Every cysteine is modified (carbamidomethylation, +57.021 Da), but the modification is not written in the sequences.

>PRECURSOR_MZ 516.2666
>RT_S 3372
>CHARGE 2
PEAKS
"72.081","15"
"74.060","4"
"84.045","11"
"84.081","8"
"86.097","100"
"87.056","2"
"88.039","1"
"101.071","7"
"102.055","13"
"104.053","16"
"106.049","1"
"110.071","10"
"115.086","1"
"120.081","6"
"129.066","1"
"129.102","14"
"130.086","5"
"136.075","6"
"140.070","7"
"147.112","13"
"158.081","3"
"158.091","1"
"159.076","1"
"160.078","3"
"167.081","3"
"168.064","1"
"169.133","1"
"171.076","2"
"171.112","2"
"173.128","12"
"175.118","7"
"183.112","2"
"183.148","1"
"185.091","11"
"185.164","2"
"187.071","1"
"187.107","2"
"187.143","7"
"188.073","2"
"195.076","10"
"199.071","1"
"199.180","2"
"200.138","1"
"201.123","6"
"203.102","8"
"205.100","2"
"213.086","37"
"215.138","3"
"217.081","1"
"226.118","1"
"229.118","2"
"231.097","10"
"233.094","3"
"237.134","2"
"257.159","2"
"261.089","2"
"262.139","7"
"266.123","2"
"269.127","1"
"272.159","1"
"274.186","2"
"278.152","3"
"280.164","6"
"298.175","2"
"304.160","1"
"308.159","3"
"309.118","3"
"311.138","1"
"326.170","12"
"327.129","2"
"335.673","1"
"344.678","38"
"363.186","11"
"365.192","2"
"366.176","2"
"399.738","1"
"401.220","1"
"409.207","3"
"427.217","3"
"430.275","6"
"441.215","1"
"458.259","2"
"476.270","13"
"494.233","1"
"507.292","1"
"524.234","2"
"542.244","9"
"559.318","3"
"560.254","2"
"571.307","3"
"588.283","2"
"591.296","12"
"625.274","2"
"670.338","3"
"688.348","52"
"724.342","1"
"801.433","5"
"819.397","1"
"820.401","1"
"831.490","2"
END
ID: ETLPDLTDK
Probability: 0.99
Modified residues: none; Calculated mass: 1030.5183 Da; Mass error: +0.4 ppm; Explained intensity: 65%; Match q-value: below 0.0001; Source protein: Plakophilin 3a (PKP3, A0A671U3G5); Position in protein: 494-502; Taxon: Sparus aurata
Ions assigned:
147.112 y1 +K
262.139 y2 +D
363.186 y3 +T
476.270 y4 +L
591.296 y5 +D
688.348 y6 +P
344.678 y6²⁺
801.433 y7 +L
401.220 y7²⁺
231.097 b2 +ET
129.102 y1-H2O
130.086 y1-NH3
458.259 y4-H2O
670.338 y6-H2O
335.673 y6-H2O²⁺
213.086 b2-H2O
326.170 b3-H2O
102.055 a1
203.102 a2
187.143 int TL-CO
199.071 int TD-H2O
201.123 int DL-CO
215.138 int TL
217.081 int TD
229.118 int DL
427.217 int TLPD
542.244 int PDLTD
74.060 imm(T)
84.045 imm(E-H2O)
84.081 imm(K-NH3)
86.097 imm(L/I)
88.039 imm(D)
Probable second peptide in the scan: MEVHQVEMEGVVR (3+), giving y1 175.118, b2 261.089, y2 274.186, y4 430.275, y5 559.318, b5 625.274, b6 724.342, y7 819.397

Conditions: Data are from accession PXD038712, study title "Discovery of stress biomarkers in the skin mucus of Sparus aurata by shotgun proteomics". Sample: Sparus aurata. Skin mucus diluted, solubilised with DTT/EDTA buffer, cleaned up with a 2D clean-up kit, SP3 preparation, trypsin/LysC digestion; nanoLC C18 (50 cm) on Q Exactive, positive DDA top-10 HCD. Recorded for this sample: material: skin mucus; treatment: hypoxia. Enzyme used for proteolysis: trypsin. The instrument was Q Exactive.